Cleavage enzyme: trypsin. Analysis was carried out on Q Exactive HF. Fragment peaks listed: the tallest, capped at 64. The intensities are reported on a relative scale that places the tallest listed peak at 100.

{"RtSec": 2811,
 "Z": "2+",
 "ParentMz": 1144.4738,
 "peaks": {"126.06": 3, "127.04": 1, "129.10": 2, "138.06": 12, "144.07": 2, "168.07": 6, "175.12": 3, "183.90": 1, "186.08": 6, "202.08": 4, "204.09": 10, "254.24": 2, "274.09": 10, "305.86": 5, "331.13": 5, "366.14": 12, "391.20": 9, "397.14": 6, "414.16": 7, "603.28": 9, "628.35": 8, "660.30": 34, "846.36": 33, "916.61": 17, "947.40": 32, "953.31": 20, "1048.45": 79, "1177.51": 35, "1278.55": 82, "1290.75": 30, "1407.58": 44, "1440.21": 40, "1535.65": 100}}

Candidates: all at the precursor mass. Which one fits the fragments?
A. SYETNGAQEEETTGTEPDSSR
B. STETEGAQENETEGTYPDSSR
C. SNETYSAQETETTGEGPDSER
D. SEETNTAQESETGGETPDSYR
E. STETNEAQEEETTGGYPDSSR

Result: C, SNETYSAQETETTGEGPDSER.

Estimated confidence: 99%
Fragment ions:
ion	m/z
y1	175.12
b2	202.08
b3	331.13
y3	391.20
b4-H2O	414.16
y5	603.28
y6	660.30
y8	846.36
y9	947.40
y10	1048.45
y11	1177.51
y12	1278.55
y13	1407.58
y14	1535.65